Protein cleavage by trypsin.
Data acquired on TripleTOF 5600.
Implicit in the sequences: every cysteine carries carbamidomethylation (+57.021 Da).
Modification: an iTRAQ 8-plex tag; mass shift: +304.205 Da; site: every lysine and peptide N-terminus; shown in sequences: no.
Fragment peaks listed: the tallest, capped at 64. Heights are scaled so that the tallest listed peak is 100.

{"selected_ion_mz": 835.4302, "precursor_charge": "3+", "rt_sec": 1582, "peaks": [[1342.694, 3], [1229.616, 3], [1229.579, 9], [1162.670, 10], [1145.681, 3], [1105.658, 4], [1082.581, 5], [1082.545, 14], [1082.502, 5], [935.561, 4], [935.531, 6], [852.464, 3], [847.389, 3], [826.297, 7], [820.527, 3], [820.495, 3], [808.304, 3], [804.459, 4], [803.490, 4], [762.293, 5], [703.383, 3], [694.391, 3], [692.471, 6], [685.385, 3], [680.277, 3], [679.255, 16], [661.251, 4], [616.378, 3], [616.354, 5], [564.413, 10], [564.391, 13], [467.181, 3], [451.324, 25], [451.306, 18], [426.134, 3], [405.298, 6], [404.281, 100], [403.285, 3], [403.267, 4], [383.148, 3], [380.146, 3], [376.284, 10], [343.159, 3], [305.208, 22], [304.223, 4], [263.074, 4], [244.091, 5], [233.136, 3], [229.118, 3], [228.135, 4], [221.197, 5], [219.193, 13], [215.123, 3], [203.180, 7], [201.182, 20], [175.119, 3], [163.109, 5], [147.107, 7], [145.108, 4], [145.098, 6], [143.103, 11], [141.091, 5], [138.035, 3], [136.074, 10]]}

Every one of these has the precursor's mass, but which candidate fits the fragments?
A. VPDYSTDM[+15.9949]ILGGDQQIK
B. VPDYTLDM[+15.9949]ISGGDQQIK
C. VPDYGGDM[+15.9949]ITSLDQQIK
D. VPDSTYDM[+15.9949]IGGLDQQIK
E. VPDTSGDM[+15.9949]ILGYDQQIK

Best fit: D

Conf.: high, 99%
Labelled peaks: 136.074 = imm(Y) | 228.135 = int(IGG) | 229.118 = int(LD) | 263.074 = int(DM[+15.9949]) | 376.284 = a1 | 404.281 = b1 | 426.134 = int(YDM[+15.9949]) | 451.324 = y1 | 467.181 = int(DSTY) | 564.413 = y2 | 616.354 = b3 | 685.385 = b4-18 | 692.471 = y3 | 703.383 = b4 | 803.490 = y4-17 | 804.459 = b5 | 820.527 = y4 | 935.561 = y5 | 1082.545 = b7 | 1105.658 = y7 | 1162.670 = y8 | 1229.579 = b8